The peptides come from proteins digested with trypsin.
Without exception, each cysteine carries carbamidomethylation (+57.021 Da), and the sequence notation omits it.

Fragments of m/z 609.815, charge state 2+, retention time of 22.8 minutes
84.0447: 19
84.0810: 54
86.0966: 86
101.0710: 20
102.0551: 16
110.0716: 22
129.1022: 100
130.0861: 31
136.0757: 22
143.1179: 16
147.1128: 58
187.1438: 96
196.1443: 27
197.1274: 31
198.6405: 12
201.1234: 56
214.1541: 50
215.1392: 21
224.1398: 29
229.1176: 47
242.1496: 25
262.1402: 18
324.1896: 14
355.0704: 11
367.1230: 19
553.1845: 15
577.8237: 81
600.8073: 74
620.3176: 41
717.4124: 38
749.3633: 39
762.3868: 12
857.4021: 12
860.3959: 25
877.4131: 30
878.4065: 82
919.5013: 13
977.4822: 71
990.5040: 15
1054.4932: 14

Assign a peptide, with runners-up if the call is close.
QLVEEGSTLDK
How sure: 0.99

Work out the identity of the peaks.
- E-H2O immonium, 84.04
- K-NH3 immonium, 84.08
- L/I immonium, 86.10
- a1, 101.07
- E immonium, 102.06
- y1-H2O, 129.10
- y1-NH3, 130.09
- y1, 147.11
- int(TL-CO), 187.14
- int(TL-H2O), 197.13
- int(VE-CO), 201.12
- a2, 214.15
- int(TL), 215.14
- b2-H2O, 224.14
- int(VE), 229.12
- b2, 242.15
- y2, 262.14
- b3-NH3, 324.19
- prec-H2O^2, 600.81
- y6, 620.32
- y7, 749.36
- y8-H2O, 860.40
- y8, 878.41
- y9, 977.48
- b10-H2O, 1054.49

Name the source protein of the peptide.
Ubiquitin carboxyl-terminal hydrolase (SMACR_00977, A0A8S8ZP99), residues 128 to 138.